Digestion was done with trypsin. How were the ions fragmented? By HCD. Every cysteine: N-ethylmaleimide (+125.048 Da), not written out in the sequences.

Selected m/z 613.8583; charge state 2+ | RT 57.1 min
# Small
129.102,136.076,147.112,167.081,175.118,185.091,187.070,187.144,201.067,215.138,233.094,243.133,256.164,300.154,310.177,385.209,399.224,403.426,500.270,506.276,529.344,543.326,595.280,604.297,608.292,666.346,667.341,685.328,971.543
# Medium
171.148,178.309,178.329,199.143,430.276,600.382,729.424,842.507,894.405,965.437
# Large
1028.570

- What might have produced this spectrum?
  VVGELEAVGVVR [very strong]

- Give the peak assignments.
  1028.570: y10 | 171.148: a2 | 729.424: y7 | 842.507: y8 | 600.382: y6 | 430.276: y4 | 199.143: b2 | 187.070: internal GE | 506.276: y10-NH3²⁺ | 175.118: y1 | 300.154: internal GEL | 385.209: b4 | 529.344: y5 | 215.138: internal EL-CO | 399.224: internal VGEL | 971.543: y9 | 256.164: b3 | 243.133: internal EL